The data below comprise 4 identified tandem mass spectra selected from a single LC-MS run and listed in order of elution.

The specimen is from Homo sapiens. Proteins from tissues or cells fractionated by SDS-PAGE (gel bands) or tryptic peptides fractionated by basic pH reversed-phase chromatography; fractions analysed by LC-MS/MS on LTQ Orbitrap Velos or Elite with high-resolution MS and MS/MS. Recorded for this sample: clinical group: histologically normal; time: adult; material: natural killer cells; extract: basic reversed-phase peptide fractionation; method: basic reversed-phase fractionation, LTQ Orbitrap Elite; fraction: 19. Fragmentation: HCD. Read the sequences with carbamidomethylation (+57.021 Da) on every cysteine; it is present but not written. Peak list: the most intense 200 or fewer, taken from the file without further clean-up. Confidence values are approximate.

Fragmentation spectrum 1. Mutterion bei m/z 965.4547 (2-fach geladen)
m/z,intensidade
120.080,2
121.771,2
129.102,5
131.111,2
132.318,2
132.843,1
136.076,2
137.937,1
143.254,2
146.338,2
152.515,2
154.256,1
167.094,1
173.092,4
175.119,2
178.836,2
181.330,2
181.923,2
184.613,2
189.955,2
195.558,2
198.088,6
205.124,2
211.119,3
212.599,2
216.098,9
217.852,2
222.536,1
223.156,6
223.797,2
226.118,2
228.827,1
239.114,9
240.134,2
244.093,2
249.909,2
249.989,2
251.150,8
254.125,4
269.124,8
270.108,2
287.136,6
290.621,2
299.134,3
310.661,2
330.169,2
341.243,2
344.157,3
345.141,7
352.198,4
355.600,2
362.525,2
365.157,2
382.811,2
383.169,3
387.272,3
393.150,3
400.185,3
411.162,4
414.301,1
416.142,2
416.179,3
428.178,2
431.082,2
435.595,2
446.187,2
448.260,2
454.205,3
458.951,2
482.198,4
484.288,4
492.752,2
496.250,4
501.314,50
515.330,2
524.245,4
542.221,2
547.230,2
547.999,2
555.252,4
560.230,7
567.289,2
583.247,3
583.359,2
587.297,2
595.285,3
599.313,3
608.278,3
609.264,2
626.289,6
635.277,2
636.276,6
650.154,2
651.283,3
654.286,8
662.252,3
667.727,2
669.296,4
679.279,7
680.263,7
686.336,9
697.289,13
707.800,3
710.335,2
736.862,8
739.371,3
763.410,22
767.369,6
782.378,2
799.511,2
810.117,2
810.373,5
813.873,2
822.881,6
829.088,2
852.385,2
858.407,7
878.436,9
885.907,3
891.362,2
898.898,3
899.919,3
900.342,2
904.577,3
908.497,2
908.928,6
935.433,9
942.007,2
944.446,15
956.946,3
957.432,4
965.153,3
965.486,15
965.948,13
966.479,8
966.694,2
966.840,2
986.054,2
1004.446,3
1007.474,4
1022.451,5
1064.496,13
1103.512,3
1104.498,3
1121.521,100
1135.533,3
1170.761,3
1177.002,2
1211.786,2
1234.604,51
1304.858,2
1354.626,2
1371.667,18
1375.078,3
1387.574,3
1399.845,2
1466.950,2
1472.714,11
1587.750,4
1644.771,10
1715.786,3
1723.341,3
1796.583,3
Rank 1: (+42.01)-ATAGDTHLGGEDFDNRLV (confidence 0.99)
Mods: acetylation on the N-terminus
Molecular formula: C81H124N24O31
Theoretical neutral mass: 1928.8864 Da
Assigned peaks: 120.080 = immonium F; 173.092 = internal TA; 211.119 = internal TH-CO; 223.156 = internal HL-CO; 239.114 = internal TH; 244.093 = internal AGD; 251.150 = internal HL; 345.141 = internal TAGD; 352.198 = internal THL; 387.272 = y3; 411.162 = internal GDTH; 484.288 = y4-NH3; 501.314 = y4; 524.245 = y9-NH3(2+); 599.313 = y5-NH3; 686.336 = y12(2+); 736.862 = y13(2+); 763.410 = y6; 813.873 = y15-H2O(2+); 822.881 = y15(2+); 858.407 = y16(2+); 878.436 = y7; 899.919 = y17-H2O(2+); 908.928 = y17(2+); 956.946 = precursor-NH3(2+); 1007.474 = y8; 1064.496 = y9; 1103.512 = y10-H2O; 1104.498 = y10-NH3; 1121.521 = y10; 1234.604 = y11; 1354.626 = y12-NH3; 1371.667 = y12; 1472.714 = y13; 1587.750 = y14; 1644.771 = y15; 1715.786 = y16

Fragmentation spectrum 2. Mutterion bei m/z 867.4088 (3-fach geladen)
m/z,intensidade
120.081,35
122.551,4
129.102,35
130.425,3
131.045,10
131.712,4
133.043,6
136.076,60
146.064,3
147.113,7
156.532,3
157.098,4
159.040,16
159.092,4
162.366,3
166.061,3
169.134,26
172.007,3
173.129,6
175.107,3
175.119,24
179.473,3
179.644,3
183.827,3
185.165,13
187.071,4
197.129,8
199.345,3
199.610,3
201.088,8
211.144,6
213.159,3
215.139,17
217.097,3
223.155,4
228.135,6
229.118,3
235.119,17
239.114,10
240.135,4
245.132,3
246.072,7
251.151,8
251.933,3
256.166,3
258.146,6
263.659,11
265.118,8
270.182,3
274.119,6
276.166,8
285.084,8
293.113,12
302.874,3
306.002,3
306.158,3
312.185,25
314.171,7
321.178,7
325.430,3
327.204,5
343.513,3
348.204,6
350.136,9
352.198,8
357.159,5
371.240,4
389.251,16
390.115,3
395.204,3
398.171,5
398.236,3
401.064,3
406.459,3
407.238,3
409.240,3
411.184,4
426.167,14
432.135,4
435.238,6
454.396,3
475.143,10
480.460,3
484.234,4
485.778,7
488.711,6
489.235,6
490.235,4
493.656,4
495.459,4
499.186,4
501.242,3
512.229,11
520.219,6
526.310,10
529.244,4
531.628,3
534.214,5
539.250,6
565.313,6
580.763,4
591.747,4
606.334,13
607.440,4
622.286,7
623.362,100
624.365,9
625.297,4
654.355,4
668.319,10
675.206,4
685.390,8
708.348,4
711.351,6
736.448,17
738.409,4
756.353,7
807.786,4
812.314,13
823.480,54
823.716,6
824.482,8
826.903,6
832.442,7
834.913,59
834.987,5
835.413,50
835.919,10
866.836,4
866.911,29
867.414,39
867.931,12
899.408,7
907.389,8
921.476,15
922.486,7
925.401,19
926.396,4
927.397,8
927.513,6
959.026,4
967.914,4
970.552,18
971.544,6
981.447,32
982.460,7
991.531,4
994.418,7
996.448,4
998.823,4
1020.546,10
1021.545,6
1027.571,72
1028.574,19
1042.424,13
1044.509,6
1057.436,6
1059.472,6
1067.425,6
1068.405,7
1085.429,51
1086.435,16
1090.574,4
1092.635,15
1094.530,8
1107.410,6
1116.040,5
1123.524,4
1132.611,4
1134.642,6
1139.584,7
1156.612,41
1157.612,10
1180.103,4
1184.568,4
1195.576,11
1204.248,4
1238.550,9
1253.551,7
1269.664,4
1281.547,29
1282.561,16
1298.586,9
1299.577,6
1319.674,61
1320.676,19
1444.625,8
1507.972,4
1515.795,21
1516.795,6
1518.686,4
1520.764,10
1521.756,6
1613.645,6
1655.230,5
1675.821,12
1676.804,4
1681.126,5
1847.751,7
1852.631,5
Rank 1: (+43.01)-DSGDGVTHICPVYEGFSLPHLTR (confidence 0.99)
Mods: carbamylation on the N-terminus
Molecular formula: C113H170N32O37S
Theoretical neutral mass: 2599.2125 Da
Assigned peaks: 120.081 = immonium F; 129.102 = internal GV-CO; 131.045 = a1; 133.043 = immonium C(cam); 136.076 = immonium Y; 157.098 = internal GV; 159.040 = b1; 169.134 = internal PV-CO; 175.119 = y1; 187.071 = internal EG; 197.129 = internal PV; 211.144 = internal LP; 215.139 = internal LT; 223.155 = internal HI-CO; 235.119 = internal PH; 239.114 = internal TH; 240.135 = internal GVT-H2O; 246.072 = b2; 251.151 = internal HI; 258.146 = internal GVT; 263.659 = y4(2+); 265.118 = internal YE-CO; 276.166 = y2; 285.084 = b3-H2O; 293.113 = internal YE; 312.185 = y5(2+); 348.204 = internal LPH; 350.136 = internal YEG; 352.198 = internal THI; 357.159 = internal CPV; 371.240 = y3-H2O; 389.251 = y3; 395.204 = internal GVTH; 411.184 = internal HIC; 435.238 = internal SLPH; 475.143 = b5; 485.778 = y8(2+); 489.235 = internal PVYE; 490.235 = internal PVYE M+1; 512.229 = internal THIC; 520.219 = internal CPVY; 526.310 = y4; 534.214 = b10-H2O(2+); 591.747 = b11(2+); 606.334 = y5-NH3; 623.362 = y5; 624.365 = y5 M+1; 736.448 = y6; 812.314 = b8; 823.480 = y7; 824.482 = y7 M+1; 867.414 = precursor(3+); 907.389 = b9-H2O; 925.401 = b9; 926.396 = b9 M+1; 970.552 = y8; 1027.571 = y9; 1028.574 = y9 M+1; 1057.436 = a10; 1067.425 = b10-H2O; 1085.429 = b10; 1086.435 = b10 M+1; 1139.584 = y10-NH3; 1156.612 = y10; 1157.612 = y10 M+1; 1253.551 = a12; 1281.547 = b12; 1282.561 = b12 M+1; 1319.674 = y11; 1320.676 = y11 M+1; 1444.625 = b13; 1515.795 = y13; 1516.795 = y13 M+1; 1675.821 = y14

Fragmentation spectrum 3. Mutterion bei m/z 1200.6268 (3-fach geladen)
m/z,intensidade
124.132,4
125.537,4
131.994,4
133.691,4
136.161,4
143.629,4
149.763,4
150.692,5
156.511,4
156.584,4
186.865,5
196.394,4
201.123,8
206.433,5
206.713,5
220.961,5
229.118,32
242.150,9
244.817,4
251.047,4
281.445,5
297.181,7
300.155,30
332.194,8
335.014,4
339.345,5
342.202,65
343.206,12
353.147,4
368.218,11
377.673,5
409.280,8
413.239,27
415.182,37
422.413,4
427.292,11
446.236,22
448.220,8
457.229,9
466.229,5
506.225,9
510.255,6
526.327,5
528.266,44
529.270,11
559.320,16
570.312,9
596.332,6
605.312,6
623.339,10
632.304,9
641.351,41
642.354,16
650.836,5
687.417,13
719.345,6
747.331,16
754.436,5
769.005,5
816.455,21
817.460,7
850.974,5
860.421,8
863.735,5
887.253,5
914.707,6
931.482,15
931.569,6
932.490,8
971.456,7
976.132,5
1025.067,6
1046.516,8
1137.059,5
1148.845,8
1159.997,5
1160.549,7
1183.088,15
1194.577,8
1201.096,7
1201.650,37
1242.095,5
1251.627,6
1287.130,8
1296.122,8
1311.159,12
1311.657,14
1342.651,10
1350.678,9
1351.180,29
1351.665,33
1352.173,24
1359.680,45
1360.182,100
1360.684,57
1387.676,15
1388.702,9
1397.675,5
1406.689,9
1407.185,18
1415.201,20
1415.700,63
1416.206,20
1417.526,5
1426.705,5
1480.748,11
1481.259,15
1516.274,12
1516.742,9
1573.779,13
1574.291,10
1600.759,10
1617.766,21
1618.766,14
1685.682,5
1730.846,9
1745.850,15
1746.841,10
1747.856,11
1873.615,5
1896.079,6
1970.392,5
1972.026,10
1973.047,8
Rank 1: LDLIDAIQPGSINYDLLKTENLNDDEKLNNAK (confidence 0.99)
Mods: none
Molecular formula: C156H255N41O56
Theoretical neutral mass: 3598.8366 Da
Assigned peaks: 201.123 = a2; 229.118 = b2; 300.155 = internal IDA; 332.194 = y3; 342.202 = b3; 343.206 = b3 M+1; 413.239 = internal LIDA; 446.236 = y4; 457.229 = internal DLID; 506.225 = internal INYD; 559.320 = y5; 570.312 = b5; 623.339 = b6-H2O; 632.304 = internal PGSINY; 641.351 = b6; 642.354 = b6 M+1; 687.417 = y6; 754.436 = b7; 816.455 = y7; 817.460 = y7 M+1; 931.482 = y8; 932.490 = y8 M+1; 1046.516 = y9; 1160.549 = y10; 1311.159 = y23(2+); 1311.657 = y23(2+) M+1; 1350.678 = y24-H2O(2+); 1351.180 = y24-NH3(2+); 1359.680 = y24(2+); 1360.182 = y24(2+) M+1; 1360.684 = y24(2+) M+2; 1387.676 = y12; 1415.201 = y25-NH3(2+); 1415.700 = y25-NH3(2+) M+1; 1416.206 = y25-NH3(2+) M+2; 1516.742 = y13; 1600.759 = y14-NH3; 1617.766 = y14; 1618.766 = y14 M+1; 1745.850 = y15; 1746.841 = y15 M+1; 1747.856 = y15 M+2; 1972.026 = y17

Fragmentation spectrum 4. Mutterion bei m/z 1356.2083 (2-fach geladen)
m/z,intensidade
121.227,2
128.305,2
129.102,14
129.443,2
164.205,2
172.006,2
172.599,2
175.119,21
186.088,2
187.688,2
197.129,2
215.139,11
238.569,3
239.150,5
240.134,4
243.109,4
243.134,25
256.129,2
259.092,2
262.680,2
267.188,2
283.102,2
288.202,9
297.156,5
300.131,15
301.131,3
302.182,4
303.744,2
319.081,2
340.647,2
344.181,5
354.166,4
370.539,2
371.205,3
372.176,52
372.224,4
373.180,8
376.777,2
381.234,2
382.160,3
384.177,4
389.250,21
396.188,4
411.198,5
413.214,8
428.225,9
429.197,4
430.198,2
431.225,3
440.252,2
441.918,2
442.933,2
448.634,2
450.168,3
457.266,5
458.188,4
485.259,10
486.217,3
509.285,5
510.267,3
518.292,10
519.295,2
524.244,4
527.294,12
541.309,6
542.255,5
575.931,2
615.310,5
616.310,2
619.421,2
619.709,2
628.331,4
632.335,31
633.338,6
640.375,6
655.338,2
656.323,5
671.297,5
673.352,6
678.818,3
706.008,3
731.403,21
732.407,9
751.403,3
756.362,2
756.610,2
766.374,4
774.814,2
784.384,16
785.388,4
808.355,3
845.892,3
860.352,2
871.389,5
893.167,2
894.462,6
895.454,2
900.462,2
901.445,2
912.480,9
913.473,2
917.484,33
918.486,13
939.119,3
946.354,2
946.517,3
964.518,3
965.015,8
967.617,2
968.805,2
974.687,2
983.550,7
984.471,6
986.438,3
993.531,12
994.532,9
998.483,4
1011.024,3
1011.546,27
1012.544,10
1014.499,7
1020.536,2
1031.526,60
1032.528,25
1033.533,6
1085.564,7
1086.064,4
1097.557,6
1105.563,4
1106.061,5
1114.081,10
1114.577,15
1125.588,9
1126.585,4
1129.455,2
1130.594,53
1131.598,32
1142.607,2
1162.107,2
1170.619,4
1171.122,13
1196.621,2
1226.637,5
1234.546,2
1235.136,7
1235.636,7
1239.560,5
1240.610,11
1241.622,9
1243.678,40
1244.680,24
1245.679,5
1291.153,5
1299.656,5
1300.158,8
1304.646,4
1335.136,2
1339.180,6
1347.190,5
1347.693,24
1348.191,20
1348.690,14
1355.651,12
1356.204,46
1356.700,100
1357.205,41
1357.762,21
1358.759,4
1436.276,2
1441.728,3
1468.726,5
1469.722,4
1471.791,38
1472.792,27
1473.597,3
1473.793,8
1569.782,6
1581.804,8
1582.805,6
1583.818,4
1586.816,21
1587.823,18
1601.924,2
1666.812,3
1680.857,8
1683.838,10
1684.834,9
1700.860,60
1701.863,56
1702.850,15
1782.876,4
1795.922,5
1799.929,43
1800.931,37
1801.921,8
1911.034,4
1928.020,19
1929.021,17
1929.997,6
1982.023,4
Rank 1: LEEIGGGQKVNDDIIVNWVNETLR (confidence 0.99)
Mods: none
Molecular formula: C118H191N33O40
Theoretical neutral mass: 2710.3926 Da
Assigned peaks: 175.119 = y1; 186.088 = internal GQ; 215.139 = a2; 243.109 = internal GGQ; 243.134 = b2; 259.092 = internal EE; 288.202 = y2; 300.131 = internal GGGQ; 301.131 = internal NW; 344.181 = a3; 354.166 = b3-H2O; 371.205 = internal GGQK; 372.176 = b3; 372.224 = y3-NH3; 373.180 = b3 M+1; 389.250 = y3; 429.197 = internal EEIG; 430.198 = internal EEIG M+1; 457.266 = a4; 458.188 = internal NDDI; 485.259 = b4; 518.292 = y4; 519.295 = y4 M+1; 615.310 = y5-NH3; 616.310 = y5-NH3 M+1; 628.331 = a7; 632.335 = y5; 633.338 = y5 M+1; 656.323 = b7; 731.403 = y6; 732.407 = y6 M+1; 766.374 = b8-H2O; 784.384 = b8; 785.388 = b8 M+1; 894.462 = b9-H2O; 895.454 = b9-NH3; 900.462 = y15(2+); 912.480 = b9; 917.484 = y7; 918.486 = y7 M+1; 964.518 = y16(2+); 983.550 = a10; 993.531 = b10-H2O; 994.532 = b10-H2O M+1; 1011.546 = b10; 1012.544 = b10 M+1; 1014.499 = y8-NH3; 1031.526 = y8; 1032.528 = y8 M+1; 1033.533 = y8 M+2; 1085.564 = y19(2+); 1086.064 = y19(2+) M+1; 1097.557 = b20(2+); 1105.563 = y20-NH3(2+); 1106.061 = y20-NH3(2+) M+1; 1114.081 = y20(2+); 1114.577 = y20(2+) M+1; 1125.588 = b11; 1126.585 = b11 M+1; 1130.594 = y9; 1131.598 = y9 M+1; 1162.107 = y21-NH3(2+); 1170.619 = y21(2+); 1235.136 = y22(2+); 1235.636 = y22(2+) M+1; 1240.610 = b12; 1241.622 = b12 M+1; 1243.678 = y10; 1244.680 = y10 M+1; 1245.679 = y10 M+2; 1291.153 = y23-NH3(2+); 1299.656 = y23(2+); 1300.158 = y23(2+) M+1; 1347.190 = precursor-H2O(2+); 1347.693 = precursor-NH3(2+); 1348.191 = precursor-NH3(2+) M+1; 1348.690 = precursor-NH3(2+) M+2; 1356.204 = precursor(2+); 1356.700 = precursor(2+) M+1; 1357.205 = precursor(2+) M+2; 1468.726 = b14; 1469.722 = b14 M+1; 1471.791 = y12; 1472.792 = y12 M+1; 1473.793 = y12 M+2; 1569.782 = y13-NH3; 1581.804 = b15; 1582.805 = b15 M+1; 1583.818 = b15 M+2; 1586.816 = y13; 1587.823 = y13 M+1; 1683.838 = y14-NH3; 1684.834 = y14-NH3 M+1; 1700.860 = y14; 1701.863 = y14 M+1; 1799.929 = y15; 1800.931 = y15 M+1; 1801.921 = y15 M+2; 1928.020 = y16; 1929.021 = y16 M+1